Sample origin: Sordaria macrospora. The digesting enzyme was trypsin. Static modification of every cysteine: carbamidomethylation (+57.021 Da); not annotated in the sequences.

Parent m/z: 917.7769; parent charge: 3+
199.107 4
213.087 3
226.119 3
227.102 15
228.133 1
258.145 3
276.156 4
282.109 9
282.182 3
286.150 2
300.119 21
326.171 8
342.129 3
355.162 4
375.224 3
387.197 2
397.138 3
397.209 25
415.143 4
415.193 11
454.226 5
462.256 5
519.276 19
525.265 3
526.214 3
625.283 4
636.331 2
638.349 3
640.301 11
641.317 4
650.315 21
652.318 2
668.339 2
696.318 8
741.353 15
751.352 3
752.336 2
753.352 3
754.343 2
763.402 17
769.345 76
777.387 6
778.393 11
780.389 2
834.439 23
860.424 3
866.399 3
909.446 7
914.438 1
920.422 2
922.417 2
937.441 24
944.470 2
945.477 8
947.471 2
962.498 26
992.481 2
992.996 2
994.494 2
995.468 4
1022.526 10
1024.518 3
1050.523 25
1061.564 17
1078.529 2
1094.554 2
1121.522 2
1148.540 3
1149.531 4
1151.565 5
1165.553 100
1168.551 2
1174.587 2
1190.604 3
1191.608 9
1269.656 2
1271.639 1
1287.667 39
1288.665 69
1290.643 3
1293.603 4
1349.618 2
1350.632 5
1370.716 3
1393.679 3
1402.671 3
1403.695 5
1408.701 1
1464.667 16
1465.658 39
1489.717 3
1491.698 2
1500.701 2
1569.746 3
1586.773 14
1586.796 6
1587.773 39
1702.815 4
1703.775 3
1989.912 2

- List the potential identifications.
  REEPQEPALDPSDPEVQALMGSVEK [99%]

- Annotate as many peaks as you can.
  int EP-CO: 199.107
int DP: 213.087
int PQ: 226.119
int EP: 227.102
int VQ: 228.133
y(2)-H2O: 258.145
y(2): 276.156
int DPS-H2O: 282.109
int PAL: 282.182
b(2): 286.150
int DPS: 300.119
int LDP: 326.171
int DPE: 342.129
int EPQ: 355.162
y(3): 375.224
a(3): 387.197
int PALD: 397.209
int DPSD: 415.143
b(3): 415.193
int PEVQ: 454.226
y(4): 462.256
y(5): 519.276
int PEVQA: 525.265
int PSDPE: 526.214
int PSDPEV: 625.283
int PQEPAL: 636.331
int PEVQAL: 638.349
b(5): 640.301
y(6): 650.315
a(6): 741.353
y(7): 763.402
b(6): 769.345
y(8): 834.439
b(7): 866.399
a(8): 909.446
b(8)-NH3: 920.422
b(8): 937.441
y(9)-NH3: 945.477
y(9): 962.498
a(9): 1022.526
b(9): 1050.523
y(10): 1061.564
b(10): 1165.553
y(11): 1190.604
y(12)-H2O: 1269.656
y(12): 1287.667
b(12): 1349.618
y(13): 1402.671
b(13): 1464.667
y(14): 1489.717
y(15)-NH3: 1569.746
y(15): 1586.773

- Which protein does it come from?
  Uncharacterized protein (SMACR_01495, A0A8S8ZLF6), residues 146 to 170.

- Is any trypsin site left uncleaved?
  1, after R1.